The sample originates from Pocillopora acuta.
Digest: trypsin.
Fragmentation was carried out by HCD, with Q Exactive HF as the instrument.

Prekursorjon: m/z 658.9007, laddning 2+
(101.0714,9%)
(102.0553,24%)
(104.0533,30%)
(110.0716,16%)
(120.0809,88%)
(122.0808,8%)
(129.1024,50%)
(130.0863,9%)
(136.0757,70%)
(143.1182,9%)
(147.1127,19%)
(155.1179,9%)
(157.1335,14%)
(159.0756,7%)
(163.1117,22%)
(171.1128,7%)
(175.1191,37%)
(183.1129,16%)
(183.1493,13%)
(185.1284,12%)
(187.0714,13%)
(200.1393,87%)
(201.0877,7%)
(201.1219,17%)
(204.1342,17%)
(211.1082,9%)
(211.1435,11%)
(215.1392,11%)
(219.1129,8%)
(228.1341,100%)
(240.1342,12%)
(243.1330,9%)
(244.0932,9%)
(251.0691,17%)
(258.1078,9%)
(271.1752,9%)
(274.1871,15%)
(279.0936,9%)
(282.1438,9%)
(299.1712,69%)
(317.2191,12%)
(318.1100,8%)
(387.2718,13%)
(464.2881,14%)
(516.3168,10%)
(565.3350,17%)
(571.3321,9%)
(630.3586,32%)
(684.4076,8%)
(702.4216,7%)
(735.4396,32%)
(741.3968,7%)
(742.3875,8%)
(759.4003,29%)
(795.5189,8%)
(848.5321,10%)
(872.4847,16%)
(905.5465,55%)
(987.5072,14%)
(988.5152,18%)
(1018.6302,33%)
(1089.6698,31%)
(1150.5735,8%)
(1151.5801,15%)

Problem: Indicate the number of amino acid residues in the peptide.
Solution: Residues: 13.

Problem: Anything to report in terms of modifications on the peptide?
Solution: No modification to report.

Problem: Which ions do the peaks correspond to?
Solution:
y(1) +K	147.1127
y(2) +G	204.1342
y(3) +L	317.2191
y(4) +F	464.2881
y(5) +T	565.3350
y(7) +GL	735.4396
y(8) +L	848.5321
y(9) +G	905.5465
y(10) +L	1018.6302
y(11) +A	1089.6698
b(2) +NL	228.1341
b(3) +A	299.1712
y(1)-H2O	129.1024
y(1)-NH3	130.0863
b(2)-NH3	211.1082
b(3)-NH3	282.1438
a(2)	200.1393
a(3)	271.1752
internal LG-CO	143.1182
internal LA-CO	157.1335
internal LG	171.1128
internal LA	185.1284
internal LT	215.1392
F immonium	120.0809

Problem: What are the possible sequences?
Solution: NLALGLGLTFLGK
Estimated confidence: 99%
Probably co-isolated: ADMFAEGVYDLENEIVR, 3+, precursor 657.64. Ions: y(1) 175.1191, b(2) 187.0714, y(2) 274.1871, b(3) 318.1100, y(3) 387.2718, y(4) 516.3168, y(5) 630.3586, y(6) 759.4003, y(7) 872.4847, y(8) 987.5072, y(9) 1150.5735